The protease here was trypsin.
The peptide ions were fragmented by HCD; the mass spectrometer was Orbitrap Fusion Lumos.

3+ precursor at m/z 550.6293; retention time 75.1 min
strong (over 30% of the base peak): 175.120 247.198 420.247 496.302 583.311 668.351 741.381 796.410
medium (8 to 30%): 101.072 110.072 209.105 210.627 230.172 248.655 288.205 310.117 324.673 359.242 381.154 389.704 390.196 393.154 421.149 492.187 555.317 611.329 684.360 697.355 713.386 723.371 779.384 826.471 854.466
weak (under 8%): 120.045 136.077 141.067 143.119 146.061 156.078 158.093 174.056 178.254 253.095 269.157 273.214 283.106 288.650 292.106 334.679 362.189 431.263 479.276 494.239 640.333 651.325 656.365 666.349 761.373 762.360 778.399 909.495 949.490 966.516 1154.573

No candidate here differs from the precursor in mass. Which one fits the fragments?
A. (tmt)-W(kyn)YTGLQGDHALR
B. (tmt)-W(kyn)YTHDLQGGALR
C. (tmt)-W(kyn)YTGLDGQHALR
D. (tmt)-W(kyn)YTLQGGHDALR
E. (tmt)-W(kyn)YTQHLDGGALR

The answer is (tmt)-W(kyn)YTGLQGDHALR, option A. Series b and y, matched ions: 17 for A, 7 for B, 14 for C, 10 for D and 8 for E.

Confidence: 90%
Fragment annotation: 741.381 [b4+], 496.302 [y4+], 668.351 [y6+], 420.247 [b1+], 583.311 [b2+], 796.410 [y7+], 175.120 [y1+], 359.242 [y3+], 110.072 [immonium H], 779.384 [y7-NH3+], 684.360 [b3+], 826.471 [a5+], 854.466 [b5+], 555.317 [a2+], 248.655 [y4++], 390.196 [y7-NH3++], 723.371 [b4-H2O+], 230.172 [whole tag], 288.205 [y2+], 713.386 [a4+], 310.117 [internal GDH], 381.154 [internal GDHA], 101.072 [immonium Q], 611.329 [y5+], 209.105 [internal HA], 389.704 [y7-H2O++], 966.516 [y9+], 136.077 [immonium Y], 778.399 [y7-H2O+], 656.365 [a3+], 479.276 [y4-NH3+], 1154.573 [b8+], 158.093 [y1-NH3+], 334.679 [y6++], 253.095 [internal DH], 666.349 [b3-H2O+], 909.495 [y8+], 651.325 [y6-NH3+], 949.490 [y9-NH3+]